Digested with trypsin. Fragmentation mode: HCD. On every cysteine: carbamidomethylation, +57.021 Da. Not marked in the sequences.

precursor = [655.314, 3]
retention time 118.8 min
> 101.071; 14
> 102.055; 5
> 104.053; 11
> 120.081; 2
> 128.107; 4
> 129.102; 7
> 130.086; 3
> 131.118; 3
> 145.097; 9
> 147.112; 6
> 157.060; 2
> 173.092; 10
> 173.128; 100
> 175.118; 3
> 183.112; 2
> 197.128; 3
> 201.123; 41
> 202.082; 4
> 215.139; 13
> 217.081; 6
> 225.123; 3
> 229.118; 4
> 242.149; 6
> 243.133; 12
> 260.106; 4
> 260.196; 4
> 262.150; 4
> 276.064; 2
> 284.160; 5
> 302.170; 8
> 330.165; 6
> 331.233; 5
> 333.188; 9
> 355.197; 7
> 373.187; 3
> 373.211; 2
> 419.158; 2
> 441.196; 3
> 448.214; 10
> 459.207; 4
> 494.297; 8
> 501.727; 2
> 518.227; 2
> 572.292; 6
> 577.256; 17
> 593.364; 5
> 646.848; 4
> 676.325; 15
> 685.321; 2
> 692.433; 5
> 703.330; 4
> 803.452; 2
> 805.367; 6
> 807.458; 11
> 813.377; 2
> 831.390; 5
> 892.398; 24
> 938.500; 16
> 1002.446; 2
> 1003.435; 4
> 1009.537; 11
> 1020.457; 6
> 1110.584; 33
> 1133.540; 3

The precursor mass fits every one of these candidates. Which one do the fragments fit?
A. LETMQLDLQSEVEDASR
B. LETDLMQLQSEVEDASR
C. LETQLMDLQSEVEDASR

Which one? B, LETDLMQLQSEVEDASR.

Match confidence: 99%
Ions assigned: 101.071 imm Q, 102.055 imm E, 104.053 imm M, 175.118 y1+, 215.139 a2+, 225.123 b2-H2O+, 243.133 b2+, 262.150 y2+, 330.165 int. TDL, 333.188 y3+, 373.187 int. LMQ, 441.196 b4-H2O+, 448.214 y4+, 459.207 b4+, 501.727 y9-H2O++, 572.292 b5+, 577.256 y5+, 676.325 y6+, 685.321 b6-H2O+, 703.330 b6+, 805.367 y7+, 813.377 b7-H2O+, 831.390 b7+, 892.398 y8+, 1002.446 y9-H2O+, 1003.435 y9-NH3+, 1020.457 y9+, 1133.540 y10+